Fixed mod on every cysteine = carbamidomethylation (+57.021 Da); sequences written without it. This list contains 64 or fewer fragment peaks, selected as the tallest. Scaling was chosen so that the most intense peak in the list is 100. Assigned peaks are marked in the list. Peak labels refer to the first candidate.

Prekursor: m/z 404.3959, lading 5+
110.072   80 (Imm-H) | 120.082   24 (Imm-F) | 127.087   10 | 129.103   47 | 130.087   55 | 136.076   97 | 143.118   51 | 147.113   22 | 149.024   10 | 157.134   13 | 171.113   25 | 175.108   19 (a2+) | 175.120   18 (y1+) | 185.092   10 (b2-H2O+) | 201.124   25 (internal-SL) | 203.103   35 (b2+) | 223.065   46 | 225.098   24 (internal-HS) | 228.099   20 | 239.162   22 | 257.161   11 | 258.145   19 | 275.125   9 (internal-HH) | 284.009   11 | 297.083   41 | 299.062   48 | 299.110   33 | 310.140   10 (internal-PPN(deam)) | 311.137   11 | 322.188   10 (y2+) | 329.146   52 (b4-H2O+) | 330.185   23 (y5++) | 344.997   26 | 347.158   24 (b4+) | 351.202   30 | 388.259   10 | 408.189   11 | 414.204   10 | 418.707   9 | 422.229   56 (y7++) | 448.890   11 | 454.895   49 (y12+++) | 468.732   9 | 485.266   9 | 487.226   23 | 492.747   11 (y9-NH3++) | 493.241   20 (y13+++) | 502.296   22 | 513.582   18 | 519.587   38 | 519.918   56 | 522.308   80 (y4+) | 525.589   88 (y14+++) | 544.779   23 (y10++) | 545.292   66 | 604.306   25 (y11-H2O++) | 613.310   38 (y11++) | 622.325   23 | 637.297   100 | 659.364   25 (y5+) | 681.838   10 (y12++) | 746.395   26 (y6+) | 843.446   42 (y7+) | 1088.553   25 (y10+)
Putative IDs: {"TTSGPPN(deam)HHSSAPSHSLFR": "firm"}
PTMs: deamidation on N7
Elemental formula: C86H128N28O29
Calculated monoisotopic mass: 2016.9402 Da
Precursor error: +1.4 ppm
Protein: E3 ubiquitin-protein ligase TRIM31 (TRIM31, Q9BZY9)
Location: 345-363
Precursor neutral mass: 2016.943 Da
Stretches of unproven order: S3-G4, S10-A12, S16-L17

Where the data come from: Origin (species): Homo sapiens. The proteins were cleaved with trypsin. Fragmented by HCD.